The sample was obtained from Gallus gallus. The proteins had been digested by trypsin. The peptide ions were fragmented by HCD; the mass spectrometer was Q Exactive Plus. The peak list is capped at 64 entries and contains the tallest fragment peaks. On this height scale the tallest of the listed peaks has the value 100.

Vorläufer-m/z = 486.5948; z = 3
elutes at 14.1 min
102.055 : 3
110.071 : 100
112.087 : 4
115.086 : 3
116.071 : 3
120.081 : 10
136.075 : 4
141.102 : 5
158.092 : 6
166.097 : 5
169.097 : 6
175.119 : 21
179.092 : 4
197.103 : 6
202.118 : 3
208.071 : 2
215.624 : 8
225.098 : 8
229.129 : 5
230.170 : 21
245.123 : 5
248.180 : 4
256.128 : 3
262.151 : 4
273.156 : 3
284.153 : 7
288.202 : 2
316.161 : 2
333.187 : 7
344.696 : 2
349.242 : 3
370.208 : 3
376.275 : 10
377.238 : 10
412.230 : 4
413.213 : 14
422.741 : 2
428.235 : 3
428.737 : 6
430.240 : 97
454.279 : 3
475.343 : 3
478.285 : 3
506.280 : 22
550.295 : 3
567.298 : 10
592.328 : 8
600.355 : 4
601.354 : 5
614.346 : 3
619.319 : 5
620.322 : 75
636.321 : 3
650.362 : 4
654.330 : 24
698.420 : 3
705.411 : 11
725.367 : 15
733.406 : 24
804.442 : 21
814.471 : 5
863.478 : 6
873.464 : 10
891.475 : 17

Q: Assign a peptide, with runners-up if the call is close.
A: [TMT6plex]-FENIASHPASR
Chance of being right: 99%
Lower-ranked matches: none in contention

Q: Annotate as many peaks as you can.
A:
m/z 102.055: E immonium
m/z 110.071: H immonium
m/z 112.087: R-NH3 immonium
m/z 120.081: F immonium
m/z 141.102: internal PA-CO
m/z 158.092: y1-NH3
m/z 169.097: internal PA
m/z 175.119: y1
m/z 197.103: internal SH-CO
m/z 215.624: y4++
m/z 225.098: internal SH
m/z 230.170: tag ion
m/z 245.123: y2-NH3
m/z 256.128: internal PAS
m/z 262.151: y2
m/z 284.153: y5++
m/z 316.161: y3-NH3
m/z 333.187: y3
m/z 349.242: a1
m/z 377.238: b1
m/z 412.230: y4-H2O
m/z 413.213: y4-NH3
m/z 430.240: y4
m/z 478.285: a2
m/z 506.280: b2
m/z 567.298: y5
m/z 592.328: a3
m/z 620.322: b3
m/z 636.321: y6-H2O
m/z 654.330: y6
m/z 705.411: a4
m/z 725.367: y7
m/z 733.406: b4
m/z 804.442: b5
m/z 863.478: a6
m/z 873.464: b6-H2O
m/z 891.475: b6

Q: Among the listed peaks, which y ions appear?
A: y1, y2, y3, y4, y5, y6 and y7.

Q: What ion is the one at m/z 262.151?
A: Peak at m/z 262.151, assigned y2: the last 2 residues (SR), charge 1+.

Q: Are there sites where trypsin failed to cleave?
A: None.

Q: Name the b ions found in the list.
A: b1, b2, b3, b4, b5 and b6.